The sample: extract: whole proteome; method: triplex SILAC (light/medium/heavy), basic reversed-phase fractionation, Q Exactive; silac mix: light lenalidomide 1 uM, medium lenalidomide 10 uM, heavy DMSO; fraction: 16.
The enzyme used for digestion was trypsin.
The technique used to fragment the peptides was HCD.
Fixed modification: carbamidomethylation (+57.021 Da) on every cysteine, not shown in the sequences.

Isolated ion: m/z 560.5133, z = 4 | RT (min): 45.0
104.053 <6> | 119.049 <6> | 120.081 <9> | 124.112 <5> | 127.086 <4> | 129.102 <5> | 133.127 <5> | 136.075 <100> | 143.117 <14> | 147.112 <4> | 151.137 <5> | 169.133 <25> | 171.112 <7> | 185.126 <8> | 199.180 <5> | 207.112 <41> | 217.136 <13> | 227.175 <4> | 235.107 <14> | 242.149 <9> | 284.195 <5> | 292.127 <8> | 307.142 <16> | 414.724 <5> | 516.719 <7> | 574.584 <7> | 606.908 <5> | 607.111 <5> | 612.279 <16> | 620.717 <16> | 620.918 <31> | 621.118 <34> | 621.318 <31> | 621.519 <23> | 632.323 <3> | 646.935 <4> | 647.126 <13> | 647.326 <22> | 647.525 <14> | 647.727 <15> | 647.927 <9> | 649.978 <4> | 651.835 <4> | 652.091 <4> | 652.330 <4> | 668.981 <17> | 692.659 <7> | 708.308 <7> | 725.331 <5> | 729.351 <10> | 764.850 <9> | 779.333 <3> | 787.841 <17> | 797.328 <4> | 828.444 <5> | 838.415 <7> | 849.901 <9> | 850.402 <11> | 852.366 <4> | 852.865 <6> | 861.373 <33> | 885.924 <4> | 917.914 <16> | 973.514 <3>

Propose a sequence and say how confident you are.
YAGLLFSSRPDAHDRMDCK
Reliability: 99%

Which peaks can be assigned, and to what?
136.075 (imm Y); 207.112 (a2); 861.373 (y14^2+); 668.981 (y17^3+); 787.841 (y13^2+); 307.142 (y2); 917.914 (y15^2+); 612.279 (y15^3+); 235.107 (b2); 143.117 (int. GL-CO); 120.081 (imm F); 242.149 (int. AGL); 292.127 (b3); 574.584 (y14^3+); 516.719 (y8^2+); 692.659 (y18^3+); 171.112 (int. GL); 852.865 (y14-NH3^2+); 104.053 (imm M); 199.180 (int. LL-CO); 129.102 (y1-H2O); 284.195 (int. GLL); 852.366 (y14-H2O^2+); 147.112 (y1); 649.978 (y16^3+); 227.175 (int. LL); 779.333 (y13-NH3^2+)

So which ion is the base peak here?
Ion: imm Y. m/z: 136.075. Corresponds to the immonium ion of tyrosine.

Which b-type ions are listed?
b2 and b3.

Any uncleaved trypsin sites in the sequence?
Uncut after R15; total 1.